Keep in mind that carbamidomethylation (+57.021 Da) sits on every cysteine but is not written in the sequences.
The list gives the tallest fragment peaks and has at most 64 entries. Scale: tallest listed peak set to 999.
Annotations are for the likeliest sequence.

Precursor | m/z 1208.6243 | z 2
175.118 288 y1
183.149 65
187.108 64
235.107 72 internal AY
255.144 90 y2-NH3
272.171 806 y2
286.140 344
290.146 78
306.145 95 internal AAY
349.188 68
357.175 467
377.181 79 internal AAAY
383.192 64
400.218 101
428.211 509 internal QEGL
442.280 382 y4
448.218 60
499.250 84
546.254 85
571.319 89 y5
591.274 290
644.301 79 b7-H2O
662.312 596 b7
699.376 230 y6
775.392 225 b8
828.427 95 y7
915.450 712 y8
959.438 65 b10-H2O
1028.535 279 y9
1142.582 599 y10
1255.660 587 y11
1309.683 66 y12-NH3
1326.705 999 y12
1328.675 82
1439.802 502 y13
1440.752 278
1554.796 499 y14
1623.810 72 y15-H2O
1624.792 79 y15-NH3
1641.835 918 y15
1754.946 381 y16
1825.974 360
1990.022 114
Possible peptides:
1) DIAAAYGISDIALNISEQEGLPR - 95%
2) DIAAAGYISDIALNISEQEGLPR - 5%
Two adjacent residues could be the other way round.
PTMs: none
Elemental formula: C105H170N28O37
Calculated monoisotopic mass: 2415.2282 Da
Matched intensity: 78%
Cleavages seen: 15 of 22
Protein match: Glycosyltransferase involved in cell wall bisynthesis (SAMN04488557_0266, A0A1I7MU90)
Order taken from the database: D1-G7, G20-L21

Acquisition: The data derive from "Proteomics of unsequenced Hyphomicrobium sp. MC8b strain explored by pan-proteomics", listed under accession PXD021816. The sample originates from Hyphomicrobium sp. MC8b. Conditions of this sample: strain: MC8b; material: cells; medium: mineral minimal medium; time: exponential phase; genome: PRJEB40967. The digesting enzyme was trypsin. Instrument for these spectra: Q Exactive HF.